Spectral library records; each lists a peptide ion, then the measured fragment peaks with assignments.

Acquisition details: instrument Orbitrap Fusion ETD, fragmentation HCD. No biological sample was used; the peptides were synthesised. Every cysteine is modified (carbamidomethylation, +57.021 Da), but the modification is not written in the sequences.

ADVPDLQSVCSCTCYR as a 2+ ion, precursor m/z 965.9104
#1 [111.815, 18]
#2 [132.493, 23]
#3 [175.119, 94] "y1"
#4 [178.216, 84]
#5 [185.091, 68] "int(PD-CO)"
#6 [187.069, 42] "b2"
#7 [213.087, 422] "int(PD)"
#8 [229.118, 19] "int(DL)"
#9 [230.113, 22]
#10 [242.148, 43] "int(LQ)"
#11 [284.121, 19]
#12 [286.137, 65] "b3"
#13 [297.154, 15]
#14 [298.175, 54]
#15 [312.153, 46] "int(DVP)"
#16 [326.171, 268] "int(PDL)"
#17 [329.182, 14] "int(LQS)"
#18 [338.182, 67] "y2"
#19 [340.147, 16]
#20 [343.197, 88]
#21 [409.207, 15]
#22 [416.181, 17]
#23 [426.233, 28]
#24 [428.600, 16]
#25 [436.218, 27]
#26 [454.229, 278] "int(PDLQ)"
#27 [466.231, 26]
#28 [494.256, 15]
#29 [494.371, 15]
#30 [498.213, 92] "b5"
#31 [512.236, 60]
#32 [523.249, 64]
#33 [524.239, 17]
#34 [525.265, 17]
#35 [541.257, 86] "int(PDLQS)"
#36 [563.034, 14]
#37 [583.303, 24]
#38 [599.262, 102] "y4"
#39 [612.331, 21]
#40 [622.319, 27]
#41 [640.306, 68]
#42 [651.746, 19] "y10-H2O++"
#43 [759.288, 77] "y5"
#44 [776.621, 14]
#45 [805.831, 17]
#46 [808.381, 15] "b8-H2O"
#47 [814.331, 85] "y13-H2O++"
#48 [815.312, 21]
#49 [823.342, 502] "y13++"
#50 [846.321, 292] "y6"
#51 [872.879, 55] "y14++"
#52 [901.488, 22]
#53 [1006.353, 934] "y7"
#54 [1105.421, 344] "y8"
#55 [1174.442, 23] "y9-H2O"
#56 [1192.453, 999] "y9"
#57 [1302.506, 18] "y10-H2O"
#58 [1303.494, 98] "y10-NH3"
#59 [1320.508, 491] "y10"
#60 [1320.861, 16]
#61 [1433.603, 131] "b13"
#62 [1548.641, 89] "y12"
#63 [1549.604, 19]
#64 [1645.677, 205] "y13"
Confidence: 99%

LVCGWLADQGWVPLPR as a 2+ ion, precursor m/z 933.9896
#1 [133.043, 161] "imm C(cam)"
#2 [136.075, 23]
#3 [147.391, 18]
#4 [147.408, 52]
#5 [147.423, 46]
#6 [147.441, 18]
#7 [159.092, 94] "imm W"
#8 [175.119, 38] "y1"
#9 [178.208, 45]
#10 [178.226, 28]
#11 [185.164, 140] "a2"
#12 [213.159, 79] "b2"
#13 [218.060, 87] "int(CG)"
#14 [235.085, 38]
#15 [243.115, 54]
#16 [255.145, 81] "y2-NH3"
#17 [272.171, 265] "y2"
#18 [331.141, 41]
#19 [345.124, 34]
#20 [354.216, 20]
#21 [357.192, 49] "int(GWL)"
#22 [373.189, 85] "b3"
#23 [376.141, 88]
#24 [385.256, 21] "y3"
#25 [404.138, 360] "int(CGW)"
#26 [426.210, 14]
#27 [430.209, 54] "b4"
#28 [458.183, 17]
#29 [465.281, 47] "y4-NH3"
#30 [482.228, 26]
#31 [482.308, 999] "y4"
#32 [482.388, 15]
#33 [489.227, 39]
#34 [503.204, 16] "int(VCGW)"
#35 [517.220, 154] "int(CGWL)"
#36 [560.262, 24]
#37 [571.267, 44]
#38 [581.376, 255] "y5"
#39 [588.294, 125] "a5"
#40 [602.305, 14]
#41 [616.291, 72] "b5"
#42 [630.305, 41]
#43 [701.353, 33]
#44 [703.283, 18]
#45 [715.395, 48]
#46 [716.392, 76]
#47 [729.371, 50] "b6"
#48 [767.454, 69] "y6"
#49 [824.477, 217] "y7"
#50 [906.946, 14]
#51 [915.433, 19] "b8"
#52 [952.537, 288] "y8"
#53 [1067.562, 352] "y9"
#54 [1121.568, 15] "y10-NH3"
#55 [1138.599, 567] "y10"
#56 [1173.531, 16]
#57 [1251.684, 379] "y11"
#58 [1386.675, 16]
#59 [1437.778, 70] "y12"
#60 [1438.753, 71]
#61 [1494.789, 137] "y13"
#62 [1495.783, 139] "y13 iso1"
#63 [1654.806, 59] "y14"
#64 [1656.853, 15]
Confidence: 99%

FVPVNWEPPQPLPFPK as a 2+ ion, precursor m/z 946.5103
#1 [113.396, 27]
#2 [113.508, 15]
#3 [120.081, 43] "imm F"
#4 [147.409, 26]
#5 [147.424, 17]
#6 [169.133, 118] "int(VP-CO)"
#7 [178.216, 27]
#8 [197.128, 104] "int(VP)"
#9 [219.149, 85] "a2"
#10 [226.155, 20] "y2-H2O"
#11 [244.165, 137] "y2"
#12 [247.144, 51] "b2"
#13 [273.135, 31] "int(NW-CO)"
#14 [301.129, 79] "int(NW)"
#15 [311.171, 284] "int(PVN)"
#16 [323.170, 30] "int(PPQ)"
#17 [344.194, 33] "b3"
#18 [391.233, 17] "y3"
#19 [430.173, 75] "int(NWE)"
#20 [458.241, 19]
#21 [469.255, 84]
#22 [480.222, 29]
#23 [488.286, 152] "y4"
#24 [497.250, 99] "int(PVNW)"
#25 [505.312, 23]
#26 [510.797, 59] "y9++"
#27 [512.287, 17]
#28 [533.307, 105] "int(PPQPL)"
#29 [540.283, 10] "b5-NH3"
#30 [581.273, 28]
#31 [598.295, 57]
#32 [609.266, 88]
#33 [626.293, 197] "int(PVNWE)"
#34 [698.424, 145] "y6"
#35 [749.436, 19]
#36 [773.361, 19]
#37 [777.423, 58]
#38 [809.454, 29] "y7-NH3"
#39 [814.929, 24] "y14-NH3++"
#40 [823.437, 50] "y14++"
#41 [823.943, 76] "y14++ iso1"
#42 [855.409, 17] "b7-NH3"
#43 [892.499, 19]
#44 [923.538, 81] "y8"
#45 [948.455, 23]
#46 [1002.573, 22]
#47 [1020.586, 999] "y9"
#48 [1131.619, 56] "y10-H2O"
#49 [1149.627, 122] "y10"
#50 [1158.592, 17]
#51 [1335.706, 64] "y11"
#52 [1449.754, 63] "y12"
#53 [1645.856, 16] "y14"
#54 [1646.882, 20] "y14 iso1"
Confidence: 99%